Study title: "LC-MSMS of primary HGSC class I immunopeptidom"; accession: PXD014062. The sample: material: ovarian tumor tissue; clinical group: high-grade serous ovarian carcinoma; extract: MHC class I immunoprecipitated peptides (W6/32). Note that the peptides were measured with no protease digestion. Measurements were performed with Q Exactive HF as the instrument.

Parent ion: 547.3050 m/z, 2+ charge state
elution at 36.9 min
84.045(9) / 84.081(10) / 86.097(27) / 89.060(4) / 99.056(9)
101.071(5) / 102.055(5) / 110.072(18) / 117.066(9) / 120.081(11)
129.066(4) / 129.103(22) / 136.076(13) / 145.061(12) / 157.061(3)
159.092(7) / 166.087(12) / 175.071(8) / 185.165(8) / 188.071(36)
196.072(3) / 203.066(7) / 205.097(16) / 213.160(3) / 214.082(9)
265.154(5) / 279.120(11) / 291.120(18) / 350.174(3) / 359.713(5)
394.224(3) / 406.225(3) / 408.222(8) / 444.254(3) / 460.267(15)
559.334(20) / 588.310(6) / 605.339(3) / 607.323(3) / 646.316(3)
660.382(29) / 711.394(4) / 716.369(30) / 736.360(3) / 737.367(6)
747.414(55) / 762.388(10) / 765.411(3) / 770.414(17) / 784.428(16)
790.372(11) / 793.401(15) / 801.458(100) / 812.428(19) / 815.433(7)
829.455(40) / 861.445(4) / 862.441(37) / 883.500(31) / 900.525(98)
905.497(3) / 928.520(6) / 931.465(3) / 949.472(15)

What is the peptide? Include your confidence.
SSRKEQLVF (confidence 99%)

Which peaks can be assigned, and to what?
84.045 is immonium E-H2O; 84.081 is immonium K-NH3; 86.097 is immonium L/I; 101.071 is immonium Q; 102.055 is immonium E; 120.081 is immonium F; 157.061 is b2-H2O; 166.087 is y1; 175.071 is b2; 265.154 is y2; 350.174 is b6-NH3^2; 406.225 is b7-H2O^2; 460.267 is y7^2; 588.310 is b5; 716.369 is b6; 801.458 is a7; 812.428 is b7-NH3; 829.455 is b7; 900.525 is a8; 928.520 is b8
Probable co-eluting peptide: GSSDSTVRVW [z=2] - 145.061 is b2; 205.097 is y1; 559.334 is y4; 660.382 is y5; 747.414 is y6; 790.372 is b8; 862.441 is y7; 949.472 is y8